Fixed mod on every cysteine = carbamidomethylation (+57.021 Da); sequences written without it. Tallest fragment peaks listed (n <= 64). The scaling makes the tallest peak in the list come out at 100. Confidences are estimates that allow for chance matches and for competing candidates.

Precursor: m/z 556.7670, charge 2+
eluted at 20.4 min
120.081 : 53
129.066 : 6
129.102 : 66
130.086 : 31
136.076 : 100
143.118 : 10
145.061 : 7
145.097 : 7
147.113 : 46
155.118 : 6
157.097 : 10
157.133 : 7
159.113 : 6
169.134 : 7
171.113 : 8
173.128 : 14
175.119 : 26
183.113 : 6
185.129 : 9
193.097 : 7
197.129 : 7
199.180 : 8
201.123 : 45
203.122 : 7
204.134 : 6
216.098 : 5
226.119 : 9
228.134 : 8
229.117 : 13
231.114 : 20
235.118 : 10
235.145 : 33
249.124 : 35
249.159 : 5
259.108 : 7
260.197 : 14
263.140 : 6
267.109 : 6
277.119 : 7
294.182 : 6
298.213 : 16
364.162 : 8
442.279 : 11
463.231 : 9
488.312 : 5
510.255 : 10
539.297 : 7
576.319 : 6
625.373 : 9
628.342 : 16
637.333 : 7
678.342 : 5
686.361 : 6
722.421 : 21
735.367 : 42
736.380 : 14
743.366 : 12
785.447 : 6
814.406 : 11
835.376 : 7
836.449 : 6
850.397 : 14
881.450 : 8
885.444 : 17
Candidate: VYDPQSFEK
Posterior probability: 0.95
Modified residues: none; Elemental formula: C51H73N11O17; Precursor error: +0.8 ppm; Backbone bonds with an ion: 4 of 8; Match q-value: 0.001; Neutral mass: 1111.519 Da; Residues whose order the peaks leave open: V1-Y2, P4-Q5, S6-E8
Annotation: 147.113 -> y1+; 510.255 -> y4+; 735.367 -> y6+; 850.397 -> y7+; 263.140 -> b2+; 129.102 -> y1-H2O+; 130.086 -> y1-NH3+; 235.145 -> a2+; 120.081 -> Imm-F; 136.076 -> Imm-Y

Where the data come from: The digest was prepared with trypsin. Note that the data were acquired on Q Exactive HF with HCD fragmentation.